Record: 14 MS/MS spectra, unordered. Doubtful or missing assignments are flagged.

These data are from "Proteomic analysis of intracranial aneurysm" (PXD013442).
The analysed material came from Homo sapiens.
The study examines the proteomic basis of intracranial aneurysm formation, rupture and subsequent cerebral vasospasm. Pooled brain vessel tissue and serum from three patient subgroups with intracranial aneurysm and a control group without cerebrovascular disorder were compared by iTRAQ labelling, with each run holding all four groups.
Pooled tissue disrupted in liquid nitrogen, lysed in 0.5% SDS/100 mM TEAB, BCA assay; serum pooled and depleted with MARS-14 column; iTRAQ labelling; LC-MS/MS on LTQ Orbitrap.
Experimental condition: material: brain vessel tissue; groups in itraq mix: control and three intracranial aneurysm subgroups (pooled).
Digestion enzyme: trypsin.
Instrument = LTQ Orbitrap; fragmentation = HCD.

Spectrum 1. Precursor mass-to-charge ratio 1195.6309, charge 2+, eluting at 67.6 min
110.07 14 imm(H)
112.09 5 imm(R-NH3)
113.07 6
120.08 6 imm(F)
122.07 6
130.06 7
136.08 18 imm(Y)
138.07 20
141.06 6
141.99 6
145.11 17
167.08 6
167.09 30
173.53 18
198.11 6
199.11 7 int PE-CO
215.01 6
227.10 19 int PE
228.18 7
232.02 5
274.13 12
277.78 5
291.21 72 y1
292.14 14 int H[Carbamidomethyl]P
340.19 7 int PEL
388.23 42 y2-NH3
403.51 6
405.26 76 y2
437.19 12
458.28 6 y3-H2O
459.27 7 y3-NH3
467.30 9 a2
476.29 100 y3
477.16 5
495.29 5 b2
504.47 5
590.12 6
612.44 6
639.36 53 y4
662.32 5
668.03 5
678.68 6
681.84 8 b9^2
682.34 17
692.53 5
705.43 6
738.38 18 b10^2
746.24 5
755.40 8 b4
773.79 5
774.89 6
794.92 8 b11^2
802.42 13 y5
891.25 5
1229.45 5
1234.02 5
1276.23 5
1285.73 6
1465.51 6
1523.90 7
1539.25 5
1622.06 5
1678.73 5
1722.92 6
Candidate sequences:
- [iTRAQ4plex]-RH[Carbamidomethyl]PYFYAPELLYYANK[iTRAQ4plex]: favoured, 70%

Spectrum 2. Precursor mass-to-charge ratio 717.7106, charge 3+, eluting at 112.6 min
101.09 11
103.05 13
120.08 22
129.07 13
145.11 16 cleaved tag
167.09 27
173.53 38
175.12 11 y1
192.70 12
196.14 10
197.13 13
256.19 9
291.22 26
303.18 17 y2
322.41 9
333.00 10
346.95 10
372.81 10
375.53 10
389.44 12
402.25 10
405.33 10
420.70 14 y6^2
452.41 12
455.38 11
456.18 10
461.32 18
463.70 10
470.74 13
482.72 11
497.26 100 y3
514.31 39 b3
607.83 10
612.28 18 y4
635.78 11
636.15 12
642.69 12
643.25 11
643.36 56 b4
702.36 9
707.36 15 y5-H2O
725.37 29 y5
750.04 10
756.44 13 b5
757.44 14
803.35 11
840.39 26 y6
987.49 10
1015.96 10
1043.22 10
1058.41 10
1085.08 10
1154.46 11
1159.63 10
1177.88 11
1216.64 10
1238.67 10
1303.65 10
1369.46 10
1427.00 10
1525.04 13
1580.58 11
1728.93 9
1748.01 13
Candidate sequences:
- [iTRAQ4plex]-LQQELDDLLVDLDH[Carbamidomethyl]QR: probable, 90%
Molecular formula: C89[13C]3H151N26[15N]O32
Error: +0.5 ppm
Intensity explained: 36%
Protein match: Myosin-9 (MYH9, P35579)
Stretches of unproven order: L1-Q3, D6-V10

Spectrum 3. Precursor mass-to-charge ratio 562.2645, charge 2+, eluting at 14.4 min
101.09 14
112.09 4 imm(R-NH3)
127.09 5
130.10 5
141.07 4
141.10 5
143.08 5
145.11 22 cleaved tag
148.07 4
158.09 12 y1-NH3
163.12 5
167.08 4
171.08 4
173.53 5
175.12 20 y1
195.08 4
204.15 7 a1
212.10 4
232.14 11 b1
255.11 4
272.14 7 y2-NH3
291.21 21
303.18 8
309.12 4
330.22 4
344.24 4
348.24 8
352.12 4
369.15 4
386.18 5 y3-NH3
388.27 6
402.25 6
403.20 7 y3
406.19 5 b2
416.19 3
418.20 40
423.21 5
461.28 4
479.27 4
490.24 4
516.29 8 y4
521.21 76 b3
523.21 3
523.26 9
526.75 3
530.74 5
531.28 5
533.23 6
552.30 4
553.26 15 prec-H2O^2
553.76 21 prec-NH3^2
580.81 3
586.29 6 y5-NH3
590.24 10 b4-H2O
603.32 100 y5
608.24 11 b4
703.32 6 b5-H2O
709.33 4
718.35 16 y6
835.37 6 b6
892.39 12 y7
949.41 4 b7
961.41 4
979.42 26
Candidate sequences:
- [iTRAQ4plex]-SC[Propionamide]DSLNNR: probable, 90%
Molecular formula: C40[13C]3H74N15[15N]O17S
Error: -5.8 ppm
Intensity explained: 59%
Protein match: Thrombospondin-1 (THBS1, P07996)
Stretches of unproven order: none

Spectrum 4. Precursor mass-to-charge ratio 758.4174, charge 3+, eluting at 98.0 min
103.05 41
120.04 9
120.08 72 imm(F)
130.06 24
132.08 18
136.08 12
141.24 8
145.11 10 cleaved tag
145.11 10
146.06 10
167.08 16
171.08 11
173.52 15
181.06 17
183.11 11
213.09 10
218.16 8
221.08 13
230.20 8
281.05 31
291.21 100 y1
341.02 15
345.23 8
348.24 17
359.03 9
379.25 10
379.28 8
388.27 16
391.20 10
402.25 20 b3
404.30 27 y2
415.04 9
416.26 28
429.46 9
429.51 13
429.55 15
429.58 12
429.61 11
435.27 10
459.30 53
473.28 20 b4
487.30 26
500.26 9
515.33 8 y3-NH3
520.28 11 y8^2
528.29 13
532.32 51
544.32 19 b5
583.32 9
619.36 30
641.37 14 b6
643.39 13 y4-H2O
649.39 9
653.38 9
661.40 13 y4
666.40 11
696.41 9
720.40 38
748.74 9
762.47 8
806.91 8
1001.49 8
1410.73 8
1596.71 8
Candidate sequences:
- [iTRAQ4plex]-GTVAAPSVFIFPPSD[Dehydrated]EQLK[iTRAQ4plex]: outside chance, 25%
- [iTRAQ4plex]-GTVAAPSVFIFPPS[Dehydrated]DEQLK[iTRAQ4plex]: outside chance, 10%
The doubt is over which residue is modified.

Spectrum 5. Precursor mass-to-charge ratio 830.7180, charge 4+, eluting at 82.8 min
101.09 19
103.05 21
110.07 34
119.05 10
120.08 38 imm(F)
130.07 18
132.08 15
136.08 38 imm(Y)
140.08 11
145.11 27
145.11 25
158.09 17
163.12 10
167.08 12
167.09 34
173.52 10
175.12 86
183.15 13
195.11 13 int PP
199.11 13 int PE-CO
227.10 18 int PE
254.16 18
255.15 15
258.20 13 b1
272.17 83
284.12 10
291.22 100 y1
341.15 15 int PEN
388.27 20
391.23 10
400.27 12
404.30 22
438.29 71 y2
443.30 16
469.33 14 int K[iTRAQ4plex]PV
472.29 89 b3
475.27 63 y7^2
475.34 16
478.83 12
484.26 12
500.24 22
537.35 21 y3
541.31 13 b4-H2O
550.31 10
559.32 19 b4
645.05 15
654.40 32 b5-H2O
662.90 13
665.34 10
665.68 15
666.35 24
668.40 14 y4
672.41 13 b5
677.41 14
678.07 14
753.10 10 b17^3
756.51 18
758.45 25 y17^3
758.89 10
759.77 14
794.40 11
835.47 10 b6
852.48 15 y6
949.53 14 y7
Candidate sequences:
- [iTRAQ4plex]-LVN[Deamidated]SLYPDGSK[iTRAQ4plex]PVK[iTRAQ4plex]VPENPPSMVFK[iTRAQ4plex]: secure, 98%
Molecular formula: C142[13C]12H247N33[15N]4O41S
Error: +1.3 ppm
Intensity explained: 46%
Protein match: Transgelin (TAGLN, Q01995)
Stretches of unproven order: V2-N3, P7-D8, G9-E17, P20-S21

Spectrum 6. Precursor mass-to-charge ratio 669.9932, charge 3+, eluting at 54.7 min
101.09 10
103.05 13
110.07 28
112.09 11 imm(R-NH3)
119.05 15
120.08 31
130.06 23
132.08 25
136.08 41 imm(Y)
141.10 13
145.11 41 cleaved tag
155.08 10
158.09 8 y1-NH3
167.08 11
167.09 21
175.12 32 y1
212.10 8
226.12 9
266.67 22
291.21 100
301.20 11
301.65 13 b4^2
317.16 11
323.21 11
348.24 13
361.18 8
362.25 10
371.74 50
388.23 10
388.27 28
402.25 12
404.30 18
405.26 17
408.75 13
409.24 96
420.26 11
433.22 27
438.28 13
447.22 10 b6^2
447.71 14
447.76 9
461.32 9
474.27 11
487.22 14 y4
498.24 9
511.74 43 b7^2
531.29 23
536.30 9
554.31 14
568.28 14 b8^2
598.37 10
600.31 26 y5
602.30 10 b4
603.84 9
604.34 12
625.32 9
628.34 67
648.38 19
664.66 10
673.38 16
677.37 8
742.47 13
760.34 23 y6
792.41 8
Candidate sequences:
- [iTRAQ4plex]-ADRDQYELLC[Carbamidomethyl]LD[Dehydrated]NTR: favoured, 70%
- [iTRAQ4plex]-ADRDQYELLC[Carbamidomethyl]LDNT[Dehydrated]R: outside chance, 15%
The doubt is over which residue is modified.
Protein match: Serotransferrin (TF, P02787)

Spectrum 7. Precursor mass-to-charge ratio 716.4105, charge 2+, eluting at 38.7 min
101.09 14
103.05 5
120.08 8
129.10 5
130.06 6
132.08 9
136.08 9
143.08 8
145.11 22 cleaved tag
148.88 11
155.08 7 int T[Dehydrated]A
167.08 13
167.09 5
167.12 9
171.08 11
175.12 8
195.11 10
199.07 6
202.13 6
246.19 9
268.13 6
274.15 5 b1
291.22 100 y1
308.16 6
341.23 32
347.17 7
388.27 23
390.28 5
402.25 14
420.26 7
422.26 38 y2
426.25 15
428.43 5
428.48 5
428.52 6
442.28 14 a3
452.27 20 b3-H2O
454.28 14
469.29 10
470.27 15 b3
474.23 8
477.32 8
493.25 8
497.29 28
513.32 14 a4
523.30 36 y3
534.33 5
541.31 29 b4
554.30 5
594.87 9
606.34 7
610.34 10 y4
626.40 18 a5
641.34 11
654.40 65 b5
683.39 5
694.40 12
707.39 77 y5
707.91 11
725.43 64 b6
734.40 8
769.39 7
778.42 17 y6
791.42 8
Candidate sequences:
- [iTRAQ4plex]-EIT[Dehydrated]ALAPSTMK[iTRAQ4plex]: favoured, 75%
- [iTRAQ4plex]-E[Dehydrated]ITALAPSTMK[iTRAQ4plex]: outside chance, 10%
The doubt is over which residue is modified.

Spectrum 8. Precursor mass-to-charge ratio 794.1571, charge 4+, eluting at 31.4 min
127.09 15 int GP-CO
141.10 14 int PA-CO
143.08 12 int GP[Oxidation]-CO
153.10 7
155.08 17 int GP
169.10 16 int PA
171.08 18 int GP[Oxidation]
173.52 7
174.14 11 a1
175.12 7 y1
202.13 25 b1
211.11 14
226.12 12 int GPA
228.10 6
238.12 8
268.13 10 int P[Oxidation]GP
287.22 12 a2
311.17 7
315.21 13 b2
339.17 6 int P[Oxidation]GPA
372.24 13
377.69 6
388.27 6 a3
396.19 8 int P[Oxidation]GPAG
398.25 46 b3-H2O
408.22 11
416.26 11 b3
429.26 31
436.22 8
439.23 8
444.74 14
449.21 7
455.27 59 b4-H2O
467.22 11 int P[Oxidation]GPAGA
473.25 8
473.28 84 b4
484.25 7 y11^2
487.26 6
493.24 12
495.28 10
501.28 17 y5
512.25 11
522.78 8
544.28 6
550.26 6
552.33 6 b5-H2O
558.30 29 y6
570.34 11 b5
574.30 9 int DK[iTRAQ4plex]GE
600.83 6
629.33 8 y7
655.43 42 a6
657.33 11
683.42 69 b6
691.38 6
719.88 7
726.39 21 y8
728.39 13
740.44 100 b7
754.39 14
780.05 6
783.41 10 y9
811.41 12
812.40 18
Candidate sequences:
- [iTRAQ4plex]-GLTGPIGP[Oxidation]P[Oxidation]GPAGAP[Oxidation]GDK[iTRAQ4plex]GESGPSGPAGPTGAR: outside chance, 10%
- [iTRAQ4plex]-GLTGPIGPP[Oxidation]GP[Oxidation]AGAP[Oxidation]GDK[iTRAQ4plex]GESGPSGPAGPTGAR: outside chance, 10%
- [iTRAQ4plex]-GLTGPIGPP[Oxidation]GPAGAP[Oxidation]GDK[iTRAQ4plex]GESGP[Oxidation]SGPAGPTGAR: outside chance, 10%
The doubt is over which residue is modified.

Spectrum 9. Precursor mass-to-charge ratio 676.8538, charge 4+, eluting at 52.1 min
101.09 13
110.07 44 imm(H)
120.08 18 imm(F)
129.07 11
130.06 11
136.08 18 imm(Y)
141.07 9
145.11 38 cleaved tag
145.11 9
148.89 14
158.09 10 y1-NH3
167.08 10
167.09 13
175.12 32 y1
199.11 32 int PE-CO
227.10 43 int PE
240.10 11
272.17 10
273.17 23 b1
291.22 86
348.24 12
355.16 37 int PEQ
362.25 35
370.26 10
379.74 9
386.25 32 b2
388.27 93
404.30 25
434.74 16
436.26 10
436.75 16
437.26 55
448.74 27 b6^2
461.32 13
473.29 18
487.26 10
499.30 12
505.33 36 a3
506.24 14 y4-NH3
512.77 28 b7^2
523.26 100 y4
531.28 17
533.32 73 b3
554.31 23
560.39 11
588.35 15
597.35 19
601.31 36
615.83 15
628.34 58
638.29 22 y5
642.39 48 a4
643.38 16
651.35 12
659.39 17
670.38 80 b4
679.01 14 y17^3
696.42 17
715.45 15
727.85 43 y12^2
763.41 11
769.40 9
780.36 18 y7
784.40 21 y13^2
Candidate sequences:
- [iTRAQ4plex]-QLFHPEQLITGK[iTRAQ4plex]EDAAN[Deamidated]NYAR: secure, 98%
Molecular formula: C114[13C]6H186N32[15N]2O37
Error: +0.0 ppm
Intensity explained: 51%
Stretches of unproven order: P5-E6, T10-D14, N18-A20

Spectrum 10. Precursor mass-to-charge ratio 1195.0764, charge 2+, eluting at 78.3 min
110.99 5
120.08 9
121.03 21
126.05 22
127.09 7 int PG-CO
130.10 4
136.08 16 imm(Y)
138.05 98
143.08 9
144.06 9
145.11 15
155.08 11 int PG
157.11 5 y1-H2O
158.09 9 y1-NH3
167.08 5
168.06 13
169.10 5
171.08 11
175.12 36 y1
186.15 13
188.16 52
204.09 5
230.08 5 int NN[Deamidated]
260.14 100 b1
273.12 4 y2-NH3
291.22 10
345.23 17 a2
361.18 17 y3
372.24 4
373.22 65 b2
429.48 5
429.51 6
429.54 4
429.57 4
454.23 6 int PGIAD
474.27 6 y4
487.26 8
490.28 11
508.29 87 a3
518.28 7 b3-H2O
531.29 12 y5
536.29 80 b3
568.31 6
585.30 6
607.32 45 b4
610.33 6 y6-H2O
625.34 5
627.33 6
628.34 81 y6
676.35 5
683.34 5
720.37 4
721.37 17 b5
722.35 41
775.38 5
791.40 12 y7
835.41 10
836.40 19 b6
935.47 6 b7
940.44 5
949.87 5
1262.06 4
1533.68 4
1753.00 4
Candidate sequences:
- [iTRAQ4plex]-DLYANN[Deamidated]VLSGGTTM[Oxidation]YPGIADR: uncertain, 50%
- [iTRAQ4plex]-DLYAN[Deamidated]NVLSGGTTM[Oxidation]YPGIADR: uncertain, 45%
The doubt is over which residue is modified.

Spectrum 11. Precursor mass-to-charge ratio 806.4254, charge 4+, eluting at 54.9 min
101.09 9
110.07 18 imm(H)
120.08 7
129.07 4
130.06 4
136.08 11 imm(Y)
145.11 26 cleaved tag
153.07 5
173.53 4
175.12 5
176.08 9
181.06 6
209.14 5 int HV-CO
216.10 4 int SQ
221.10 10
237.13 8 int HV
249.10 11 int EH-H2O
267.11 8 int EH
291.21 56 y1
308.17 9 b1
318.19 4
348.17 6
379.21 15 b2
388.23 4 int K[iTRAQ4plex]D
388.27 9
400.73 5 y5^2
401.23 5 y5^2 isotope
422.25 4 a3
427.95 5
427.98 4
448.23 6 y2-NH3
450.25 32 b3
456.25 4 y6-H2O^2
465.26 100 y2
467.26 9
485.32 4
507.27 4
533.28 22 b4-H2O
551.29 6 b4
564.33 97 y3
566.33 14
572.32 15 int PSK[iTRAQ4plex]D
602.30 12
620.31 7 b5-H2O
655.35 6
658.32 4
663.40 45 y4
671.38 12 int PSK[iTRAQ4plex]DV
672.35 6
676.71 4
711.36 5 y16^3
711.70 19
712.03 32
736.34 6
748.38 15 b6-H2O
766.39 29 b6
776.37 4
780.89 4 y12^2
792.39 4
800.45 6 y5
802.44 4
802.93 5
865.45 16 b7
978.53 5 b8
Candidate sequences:
- [iTRAQ4plex]-YAATSQVLLPSK[iTRAQ4plex]DVMQGTDEHVVC[Propionamide]K[iTRAQ4plex]: favoured, 75%

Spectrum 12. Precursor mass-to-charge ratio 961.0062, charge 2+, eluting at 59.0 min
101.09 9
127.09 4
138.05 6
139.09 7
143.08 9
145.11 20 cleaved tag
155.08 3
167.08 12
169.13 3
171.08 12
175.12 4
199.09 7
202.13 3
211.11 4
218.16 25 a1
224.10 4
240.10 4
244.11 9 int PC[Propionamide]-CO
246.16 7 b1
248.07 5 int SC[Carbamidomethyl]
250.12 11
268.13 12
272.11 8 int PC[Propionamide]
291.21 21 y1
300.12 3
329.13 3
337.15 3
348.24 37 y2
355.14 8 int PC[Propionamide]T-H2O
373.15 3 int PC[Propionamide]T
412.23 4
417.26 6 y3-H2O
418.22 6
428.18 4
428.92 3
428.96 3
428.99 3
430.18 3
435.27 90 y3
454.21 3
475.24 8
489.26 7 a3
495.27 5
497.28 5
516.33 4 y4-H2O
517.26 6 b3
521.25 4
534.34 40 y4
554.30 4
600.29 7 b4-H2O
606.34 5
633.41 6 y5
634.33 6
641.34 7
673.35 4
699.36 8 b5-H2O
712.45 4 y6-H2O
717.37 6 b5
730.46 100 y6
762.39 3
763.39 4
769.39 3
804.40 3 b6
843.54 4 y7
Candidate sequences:
- [iTRAQ4plex]-TPC[Propionamide]TVSC[Carbamidomethyl]NIPVVSGK[iTRAQ4plex]: favoured, 75%

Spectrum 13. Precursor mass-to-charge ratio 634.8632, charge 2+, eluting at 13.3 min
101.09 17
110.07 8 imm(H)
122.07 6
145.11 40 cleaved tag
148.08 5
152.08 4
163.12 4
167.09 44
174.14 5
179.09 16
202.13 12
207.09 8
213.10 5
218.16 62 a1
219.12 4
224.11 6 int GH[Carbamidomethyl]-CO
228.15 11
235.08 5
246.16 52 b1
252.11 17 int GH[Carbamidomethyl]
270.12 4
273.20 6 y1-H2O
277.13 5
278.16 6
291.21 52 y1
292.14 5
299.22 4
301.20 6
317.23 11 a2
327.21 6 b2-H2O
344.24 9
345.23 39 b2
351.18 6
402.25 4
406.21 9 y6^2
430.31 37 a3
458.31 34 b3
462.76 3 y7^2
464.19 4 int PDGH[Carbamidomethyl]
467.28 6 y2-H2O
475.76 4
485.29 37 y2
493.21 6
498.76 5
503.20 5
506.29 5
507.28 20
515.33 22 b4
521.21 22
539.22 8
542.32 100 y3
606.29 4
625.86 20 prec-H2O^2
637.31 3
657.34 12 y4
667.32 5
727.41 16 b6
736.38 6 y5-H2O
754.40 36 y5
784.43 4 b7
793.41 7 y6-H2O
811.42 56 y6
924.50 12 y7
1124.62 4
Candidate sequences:
- [iTRAQ4plex]-TVIGPDGH[Carbamidomethyl]K[iTRAQ4plex]: probable, 90%
Molecular formula: C50[13C]6H93N15[15N]2O16
Error: -0.8 ppm
Intensity explained: 72%
Protein match: Fibrinogen alpha chain (FGA, P02671)
Stretches of unproven order: none

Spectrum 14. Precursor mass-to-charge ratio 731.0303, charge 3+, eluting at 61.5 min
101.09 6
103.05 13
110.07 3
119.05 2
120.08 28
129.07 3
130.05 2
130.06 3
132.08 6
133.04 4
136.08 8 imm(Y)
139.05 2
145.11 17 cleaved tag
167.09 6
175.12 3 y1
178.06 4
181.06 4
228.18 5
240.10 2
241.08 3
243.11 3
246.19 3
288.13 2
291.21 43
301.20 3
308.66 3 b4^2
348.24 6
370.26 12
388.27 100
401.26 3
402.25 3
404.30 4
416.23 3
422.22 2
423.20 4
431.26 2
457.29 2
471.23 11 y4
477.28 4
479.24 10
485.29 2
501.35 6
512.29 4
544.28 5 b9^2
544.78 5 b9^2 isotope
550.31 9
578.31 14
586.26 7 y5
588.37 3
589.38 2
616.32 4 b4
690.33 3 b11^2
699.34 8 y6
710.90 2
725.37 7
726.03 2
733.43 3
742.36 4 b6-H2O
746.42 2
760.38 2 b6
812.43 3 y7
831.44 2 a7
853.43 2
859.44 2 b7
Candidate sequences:
- [iTRAQ4plex]-RAEDGSVIDYELIDQD[Dehydrated]AR: outside chance, 35%